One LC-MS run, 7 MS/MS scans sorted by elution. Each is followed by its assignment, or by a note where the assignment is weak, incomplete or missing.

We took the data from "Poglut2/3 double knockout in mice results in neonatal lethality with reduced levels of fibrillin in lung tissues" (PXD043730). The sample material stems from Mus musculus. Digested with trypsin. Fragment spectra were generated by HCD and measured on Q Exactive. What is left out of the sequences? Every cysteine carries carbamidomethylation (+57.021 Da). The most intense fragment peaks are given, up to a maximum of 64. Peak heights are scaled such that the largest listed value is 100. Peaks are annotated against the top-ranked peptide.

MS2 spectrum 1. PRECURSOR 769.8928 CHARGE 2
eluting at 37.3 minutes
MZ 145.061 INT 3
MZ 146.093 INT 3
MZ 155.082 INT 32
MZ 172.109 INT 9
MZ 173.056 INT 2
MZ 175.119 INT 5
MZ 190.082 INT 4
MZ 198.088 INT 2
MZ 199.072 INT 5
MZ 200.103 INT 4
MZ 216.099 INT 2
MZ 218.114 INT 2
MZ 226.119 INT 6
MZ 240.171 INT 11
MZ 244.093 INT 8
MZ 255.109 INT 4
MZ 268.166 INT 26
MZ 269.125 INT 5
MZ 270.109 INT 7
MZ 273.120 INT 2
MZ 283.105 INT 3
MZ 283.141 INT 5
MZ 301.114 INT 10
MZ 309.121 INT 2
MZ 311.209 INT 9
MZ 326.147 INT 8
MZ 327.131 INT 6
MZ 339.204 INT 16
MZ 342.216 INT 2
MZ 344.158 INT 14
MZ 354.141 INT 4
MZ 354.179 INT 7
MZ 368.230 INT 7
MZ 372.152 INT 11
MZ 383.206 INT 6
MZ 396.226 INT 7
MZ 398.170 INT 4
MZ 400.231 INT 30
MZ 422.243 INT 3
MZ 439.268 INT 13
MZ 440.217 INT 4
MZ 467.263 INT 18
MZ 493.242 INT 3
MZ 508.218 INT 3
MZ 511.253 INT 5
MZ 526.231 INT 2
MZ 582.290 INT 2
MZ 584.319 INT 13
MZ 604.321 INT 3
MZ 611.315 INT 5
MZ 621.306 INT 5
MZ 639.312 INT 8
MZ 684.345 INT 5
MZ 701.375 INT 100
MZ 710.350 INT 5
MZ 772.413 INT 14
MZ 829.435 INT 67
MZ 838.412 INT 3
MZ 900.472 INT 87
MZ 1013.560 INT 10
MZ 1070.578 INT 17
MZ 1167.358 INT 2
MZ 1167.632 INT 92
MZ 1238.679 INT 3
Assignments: none made
Assignment: none found

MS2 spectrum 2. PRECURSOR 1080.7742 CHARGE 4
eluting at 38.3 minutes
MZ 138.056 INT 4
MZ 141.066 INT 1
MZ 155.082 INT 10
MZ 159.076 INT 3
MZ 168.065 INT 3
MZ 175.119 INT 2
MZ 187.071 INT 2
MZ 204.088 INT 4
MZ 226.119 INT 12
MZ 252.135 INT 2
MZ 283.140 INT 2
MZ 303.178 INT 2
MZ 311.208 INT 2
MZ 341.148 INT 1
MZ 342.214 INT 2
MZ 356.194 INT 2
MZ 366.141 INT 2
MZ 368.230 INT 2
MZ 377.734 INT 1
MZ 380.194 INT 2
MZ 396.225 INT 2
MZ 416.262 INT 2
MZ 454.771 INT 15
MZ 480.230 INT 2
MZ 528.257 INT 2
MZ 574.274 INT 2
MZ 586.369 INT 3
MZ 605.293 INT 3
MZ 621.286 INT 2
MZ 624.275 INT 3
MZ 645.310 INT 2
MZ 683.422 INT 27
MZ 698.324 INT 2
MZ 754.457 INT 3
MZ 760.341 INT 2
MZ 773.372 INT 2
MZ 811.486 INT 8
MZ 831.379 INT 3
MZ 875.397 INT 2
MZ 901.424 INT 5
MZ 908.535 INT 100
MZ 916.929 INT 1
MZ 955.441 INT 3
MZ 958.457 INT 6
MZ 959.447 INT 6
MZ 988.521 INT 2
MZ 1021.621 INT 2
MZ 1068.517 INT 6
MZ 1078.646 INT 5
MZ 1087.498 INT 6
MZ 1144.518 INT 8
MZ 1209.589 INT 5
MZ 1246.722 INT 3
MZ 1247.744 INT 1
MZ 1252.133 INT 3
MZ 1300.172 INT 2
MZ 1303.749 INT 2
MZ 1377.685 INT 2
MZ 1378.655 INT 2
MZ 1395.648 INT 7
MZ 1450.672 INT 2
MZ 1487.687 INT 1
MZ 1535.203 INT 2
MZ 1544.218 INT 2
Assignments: none made
Assignment: no reliable match

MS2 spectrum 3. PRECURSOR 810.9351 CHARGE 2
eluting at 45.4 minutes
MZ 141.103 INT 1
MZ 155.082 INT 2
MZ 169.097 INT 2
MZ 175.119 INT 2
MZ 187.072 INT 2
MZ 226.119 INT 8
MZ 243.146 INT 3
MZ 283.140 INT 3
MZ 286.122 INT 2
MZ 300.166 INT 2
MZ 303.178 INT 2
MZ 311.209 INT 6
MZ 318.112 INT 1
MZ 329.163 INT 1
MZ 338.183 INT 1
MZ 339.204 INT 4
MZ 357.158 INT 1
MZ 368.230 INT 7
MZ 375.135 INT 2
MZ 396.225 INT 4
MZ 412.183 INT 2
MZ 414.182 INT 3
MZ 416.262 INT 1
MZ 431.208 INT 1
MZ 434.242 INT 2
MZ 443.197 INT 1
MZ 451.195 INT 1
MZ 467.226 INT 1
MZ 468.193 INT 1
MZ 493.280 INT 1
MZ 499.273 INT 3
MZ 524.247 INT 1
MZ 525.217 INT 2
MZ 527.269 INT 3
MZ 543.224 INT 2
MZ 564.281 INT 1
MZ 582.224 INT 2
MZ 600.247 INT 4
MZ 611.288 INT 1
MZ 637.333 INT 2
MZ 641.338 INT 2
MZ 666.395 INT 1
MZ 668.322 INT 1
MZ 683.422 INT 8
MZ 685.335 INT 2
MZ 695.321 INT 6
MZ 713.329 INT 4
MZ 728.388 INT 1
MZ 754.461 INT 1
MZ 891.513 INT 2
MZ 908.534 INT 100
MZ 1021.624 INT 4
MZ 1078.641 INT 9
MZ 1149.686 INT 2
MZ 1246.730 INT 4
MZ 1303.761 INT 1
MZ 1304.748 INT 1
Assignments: 175.119 (y1 +R), 303.178 (y3 +GA), 416.262 (y4 +I), 683.422 (y7 +PGL), 754.461 (y8 +A), 908.534 (y10 +PG), 1021.624 (y11 +I), 1078.641 (y12 +G), 1149.686 (y13 +A), 1246.730 (y14 +P), 1303.761 (y15 +G), 187.072 (b2 +GE), 318.112 (b3 +M), 375.135 (b4 +G), 543.224 (b6 +PA), 600.247 (b7 +G), 713.329 (b8 +I), 666.395 (y7-NH3), 891.513 (y10-NH3), 525.217 (b6-H2O), 695.321 (b8-H2O), 685.335 (a8), 141.103 (internal-PA-CO), 155.082 (internal-GP), 169.097 (internal-PA), 226.119 (internal-GPA), 283.140 (internal-GPAG), 286.122 (internal-MGP), 339.204 (internal-PAGI), 357.158 (internal-MGPA), 493.280 (internal-PAGIPG)
Assignment: GEMGPAGIPGAPGLIGAR
Assignment confidence: 99%

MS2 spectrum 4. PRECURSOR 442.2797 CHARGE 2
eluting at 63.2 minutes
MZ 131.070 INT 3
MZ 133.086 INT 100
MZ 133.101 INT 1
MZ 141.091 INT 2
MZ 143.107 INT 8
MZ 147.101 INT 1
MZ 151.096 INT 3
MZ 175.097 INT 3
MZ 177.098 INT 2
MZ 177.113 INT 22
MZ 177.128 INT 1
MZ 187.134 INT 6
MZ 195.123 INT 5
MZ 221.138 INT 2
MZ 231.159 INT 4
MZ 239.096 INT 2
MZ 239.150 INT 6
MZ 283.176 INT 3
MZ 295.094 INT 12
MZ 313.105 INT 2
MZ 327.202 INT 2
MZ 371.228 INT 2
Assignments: none made
Assignment: no reliable match

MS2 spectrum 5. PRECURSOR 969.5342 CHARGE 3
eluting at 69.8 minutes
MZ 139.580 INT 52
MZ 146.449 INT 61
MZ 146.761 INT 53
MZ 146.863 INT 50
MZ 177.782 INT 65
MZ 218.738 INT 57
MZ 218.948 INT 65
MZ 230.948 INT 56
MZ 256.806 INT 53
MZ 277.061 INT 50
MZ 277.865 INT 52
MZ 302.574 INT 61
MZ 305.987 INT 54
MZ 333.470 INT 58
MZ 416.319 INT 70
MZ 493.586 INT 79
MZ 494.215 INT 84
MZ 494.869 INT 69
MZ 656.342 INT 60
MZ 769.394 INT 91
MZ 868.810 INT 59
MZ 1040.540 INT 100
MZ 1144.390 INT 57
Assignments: none made
Assignment: unknown

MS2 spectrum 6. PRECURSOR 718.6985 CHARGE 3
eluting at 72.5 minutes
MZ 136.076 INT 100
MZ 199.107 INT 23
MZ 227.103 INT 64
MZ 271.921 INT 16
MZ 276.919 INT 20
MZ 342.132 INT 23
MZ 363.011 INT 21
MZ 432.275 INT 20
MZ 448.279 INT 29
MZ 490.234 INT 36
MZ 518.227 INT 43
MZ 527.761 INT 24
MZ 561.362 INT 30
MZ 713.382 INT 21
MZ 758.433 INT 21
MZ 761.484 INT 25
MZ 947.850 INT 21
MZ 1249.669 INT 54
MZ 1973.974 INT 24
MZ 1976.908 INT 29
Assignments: 448.279 (y4), 561.362 (y5 +L), 761.484 (y7 +SI), 1249.669 (y11), 342.132 (internal-PED), 518.227 (internal-PESGF), 136.076 (Imm-Y)
Assignment: (pyro)-QLYPESGFPEDFSILTTVK
Assignment confidence: 60%

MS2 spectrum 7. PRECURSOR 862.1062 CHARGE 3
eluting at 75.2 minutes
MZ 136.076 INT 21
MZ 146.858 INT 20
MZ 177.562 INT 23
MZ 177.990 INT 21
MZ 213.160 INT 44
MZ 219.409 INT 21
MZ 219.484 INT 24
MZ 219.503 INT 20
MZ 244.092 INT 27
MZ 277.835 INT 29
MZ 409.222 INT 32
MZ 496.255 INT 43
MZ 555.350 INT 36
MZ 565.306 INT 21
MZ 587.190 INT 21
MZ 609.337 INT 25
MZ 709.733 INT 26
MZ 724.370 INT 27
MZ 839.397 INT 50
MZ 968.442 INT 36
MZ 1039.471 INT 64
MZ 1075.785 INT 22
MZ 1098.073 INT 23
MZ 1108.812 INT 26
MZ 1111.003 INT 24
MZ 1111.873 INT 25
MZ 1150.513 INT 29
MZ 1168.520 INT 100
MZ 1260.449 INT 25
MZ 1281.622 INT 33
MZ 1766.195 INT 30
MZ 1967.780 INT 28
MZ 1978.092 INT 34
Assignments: 409.222 (y3 +SFR), 496.255 (y4 +S), 609.337 (y5 +L), 724.370 (y6 +D), 839.397 (y7 +D), 968.442 (y8 +E), 1039.471 (y9 +A), 1168.520 (y10 +E), 1281.622 (y11 +L), 213.160 (b2 +VL), 555.350 (b5 +TQI), 1150.513 (y10-H2O), 244.092 (internal-QD)
Assignment: VLTQIGTSIQDFLEAEDDLSSFR
Assignment confidence: 90%